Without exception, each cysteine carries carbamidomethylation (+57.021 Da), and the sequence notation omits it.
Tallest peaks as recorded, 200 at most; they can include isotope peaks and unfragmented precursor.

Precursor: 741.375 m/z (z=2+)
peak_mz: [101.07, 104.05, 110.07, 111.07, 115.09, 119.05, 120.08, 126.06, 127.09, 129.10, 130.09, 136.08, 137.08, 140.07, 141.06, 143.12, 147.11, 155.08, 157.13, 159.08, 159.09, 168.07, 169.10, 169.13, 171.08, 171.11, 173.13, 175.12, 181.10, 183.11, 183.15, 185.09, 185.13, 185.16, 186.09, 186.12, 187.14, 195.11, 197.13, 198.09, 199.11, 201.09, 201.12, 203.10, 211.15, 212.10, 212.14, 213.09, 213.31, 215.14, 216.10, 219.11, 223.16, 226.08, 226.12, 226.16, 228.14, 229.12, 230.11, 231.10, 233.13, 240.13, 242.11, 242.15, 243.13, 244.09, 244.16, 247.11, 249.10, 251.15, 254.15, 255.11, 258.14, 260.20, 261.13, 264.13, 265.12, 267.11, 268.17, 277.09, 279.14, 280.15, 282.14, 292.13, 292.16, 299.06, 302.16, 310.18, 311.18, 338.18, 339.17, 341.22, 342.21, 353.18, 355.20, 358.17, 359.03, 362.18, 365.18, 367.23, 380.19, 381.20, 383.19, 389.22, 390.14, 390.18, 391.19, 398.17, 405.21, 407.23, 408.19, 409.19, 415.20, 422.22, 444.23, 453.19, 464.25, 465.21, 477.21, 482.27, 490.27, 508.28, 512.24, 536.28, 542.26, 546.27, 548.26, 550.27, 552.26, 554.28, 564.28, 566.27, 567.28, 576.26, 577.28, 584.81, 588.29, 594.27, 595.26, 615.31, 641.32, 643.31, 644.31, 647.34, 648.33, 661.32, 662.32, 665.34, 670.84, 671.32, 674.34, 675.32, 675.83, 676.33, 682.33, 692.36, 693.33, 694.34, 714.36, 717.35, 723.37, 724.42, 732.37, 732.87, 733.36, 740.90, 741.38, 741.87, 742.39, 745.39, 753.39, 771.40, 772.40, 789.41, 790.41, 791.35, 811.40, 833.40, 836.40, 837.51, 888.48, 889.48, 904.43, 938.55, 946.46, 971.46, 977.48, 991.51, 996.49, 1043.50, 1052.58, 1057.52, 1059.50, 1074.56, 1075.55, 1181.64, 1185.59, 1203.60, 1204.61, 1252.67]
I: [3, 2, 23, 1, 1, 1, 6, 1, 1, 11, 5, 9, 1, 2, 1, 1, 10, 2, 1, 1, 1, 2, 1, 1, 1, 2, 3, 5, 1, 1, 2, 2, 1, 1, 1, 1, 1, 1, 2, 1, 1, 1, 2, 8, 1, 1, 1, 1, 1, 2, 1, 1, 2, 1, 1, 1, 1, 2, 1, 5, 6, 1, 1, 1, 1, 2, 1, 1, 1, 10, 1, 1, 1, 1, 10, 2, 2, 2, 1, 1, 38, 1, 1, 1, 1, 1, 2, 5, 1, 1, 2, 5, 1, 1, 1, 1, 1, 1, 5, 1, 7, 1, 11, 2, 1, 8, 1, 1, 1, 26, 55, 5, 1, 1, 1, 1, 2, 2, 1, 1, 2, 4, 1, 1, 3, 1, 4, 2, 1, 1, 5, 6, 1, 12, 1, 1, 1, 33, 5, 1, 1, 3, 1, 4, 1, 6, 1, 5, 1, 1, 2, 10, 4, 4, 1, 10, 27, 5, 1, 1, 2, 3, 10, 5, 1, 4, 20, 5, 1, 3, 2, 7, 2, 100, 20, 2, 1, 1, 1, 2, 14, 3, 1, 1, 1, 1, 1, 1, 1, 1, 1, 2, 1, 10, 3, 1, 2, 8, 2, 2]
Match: (fo)-IHEWVPPSTPYK
Conf.: probable
Share of listed intensity explained: 73% | Backbone bonds with an ion: 11 of 11 | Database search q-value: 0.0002 | Protein: NADH dehydrogenase [ubiquinone] 1 alpha subcomplex subunit 12 (Ndufa12, Q7TMF3) | Protein positions: 134-145 | Species: Mus musculus | Precursor neutral mass: 1480.735 Da | Stretches of unproven order: none
Fragment assignments:
m/z 110.07: imm(H)
m/z 111.07: imm(H) isotope
m/z 129.10: y1-H2O
m/z 130.09: y1-NH3
m/z 136.08: imm(Y)
m/z 137.08: imm(Y) isotope
m/z 147.11: y1
m/z 159.09: imm(W)
m/z 169.13: int. VP-CO
m/z 171.11: int. TP-CO
m/z 181.10: int. TP-H2O
m/z 185.09: int. PS
m/z 195.11: int. PP
m/z 197.13: int. VP
m/z 199.11: int. TP
m/z 249.10: int. HE-H2O
m/z 251.15: a2
m/z 261.13: b2-H2O
m/z 264.13: int. PPS-H2O
m/z 267.11: int. HE
m/z 279.14: b2
m/z 280.15: b2 isotope
m/z 282.14: int. PPS
m/z 292.16: y2-H2O
m/z 310.18: y2
m/z 311.18: y2 isotope
m/z 380.19: a3
m/z 383.19: int. PPST
m/z 389.22: y3-H2O
m/z 390.18: b3-H2O
m/z 407.23: y3
m/z 408.19: b3
m/z 409.19: b3 isotope
m/z 415.20: int. EWV
m/z 444.23: b7++
m/z 453.19: int. HEW
m/z 490.27: y4-H2O
m/z 508.28: y4
m/z 552.26: int. HEWV
m/z 566.27: a4
m/z 567.28: a4 isotope
m/z 576.26: b4-H2O
m/z 594.27: b4
m/z 643.31: int. PPSTPY
m/z 644.31: int. PPSTPY isotope
m/z 665.34: a5
m/z 670.84: y11++
m/z 674.34: y6-H2O
m/z 675.32: b5-H2O
m/z 676.33: b5-H2O isotope
m/z 692.36: y6
m/z 693.33: b5
m/z 694.34: b5 isotope
m/z 732.37: prec-H2O++
m/z 732.87: prec-H2O++ isotope
m/z 741.38: prec++
m/z 741.87: prec++ isotope
m/z 771.40: y7-H2O
m/z 772.40: y7-H2O isotope
m/z 789.41: y7
m/z 790.41: y7 isotope
m/z 888.48: y8
m/z 889.48: y8 isotope
m/z 1057.52: b9-H2O
m/z 1074.56: y9
m/z 1185.59: y10-H2O
m/z 1203.60: y10
m/z 1204.61: y10 isotope

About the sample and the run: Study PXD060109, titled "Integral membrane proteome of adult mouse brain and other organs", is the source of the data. The sample derives from Mus musculus. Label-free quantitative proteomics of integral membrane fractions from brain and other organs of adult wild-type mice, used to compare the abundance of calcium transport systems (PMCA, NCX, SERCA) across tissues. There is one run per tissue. Conditions of this sample: genotype: wild type; material: skeletal muscle; extract: integral membrane fraction (carbonate-extracted); time: adult. Enzyme used for proteolysis: trypsin.